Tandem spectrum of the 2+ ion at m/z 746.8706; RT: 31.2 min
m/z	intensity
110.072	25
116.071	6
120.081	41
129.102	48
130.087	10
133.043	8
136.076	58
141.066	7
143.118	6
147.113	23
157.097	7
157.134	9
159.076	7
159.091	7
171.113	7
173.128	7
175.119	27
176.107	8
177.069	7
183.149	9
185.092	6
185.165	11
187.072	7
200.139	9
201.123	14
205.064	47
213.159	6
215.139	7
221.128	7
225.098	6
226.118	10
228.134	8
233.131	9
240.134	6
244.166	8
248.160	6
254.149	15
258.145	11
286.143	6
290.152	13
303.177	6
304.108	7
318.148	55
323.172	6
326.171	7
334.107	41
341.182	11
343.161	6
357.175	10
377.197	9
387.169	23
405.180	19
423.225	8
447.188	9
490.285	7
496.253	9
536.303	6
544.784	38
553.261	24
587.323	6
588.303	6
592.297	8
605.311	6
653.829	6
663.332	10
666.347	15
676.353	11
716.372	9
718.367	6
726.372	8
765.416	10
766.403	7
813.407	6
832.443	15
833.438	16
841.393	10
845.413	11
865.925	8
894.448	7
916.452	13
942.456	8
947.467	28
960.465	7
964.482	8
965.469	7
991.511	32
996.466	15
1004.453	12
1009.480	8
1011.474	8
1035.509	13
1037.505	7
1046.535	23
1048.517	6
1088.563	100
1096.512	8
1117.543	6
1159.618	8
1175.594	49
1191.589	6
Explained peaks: 147.113 y1+, 553.261 y5+, 666.347 y6+, 765.416 y7+, 991.511 y9+, 496.253 y9++, 1088.563 y10+, 544.784 y10++, 1175.594 y11+, 588.303 y11++, 205.064 b2+, 318.148 b3+, 405.180 b4+, 129.102 y1-H2O+, 130.087 y1-NH3+, 258.145 y2-H2O+, 141.066 b2-CH4SO+, 254.149 b3-CH4SO+, 341.182 b4-CH4SO+, 387.169 b4-H2O+, 177.069 a2+, 290.152 a3+, 228.134 int. IGG, 326.171 int. PEV, 423.225 int. PPEV, 136.076 imm. Y
Possible identities: {"M[Oxidation]GLSPPEVIGGYEK": 0.99}
Modifications: oxidation on M1
Calculated mass: 1491.7279 Da
Share of listed intensity explained: 47%
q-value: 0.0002
Residues whose order the peaks leave open: M1-G2, P6-E7, G10-E13

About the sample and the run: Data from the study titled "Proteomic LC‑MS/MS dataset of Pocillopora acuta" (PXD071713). Sample source (organism): Pocillopora acuta. Experimental condition: material: whole larvae (pool of 10); time: stage 4 settler. The protein sample was treated with trypsin for digestion. Instrument: Q Exactive HF; fragmentation: HCD.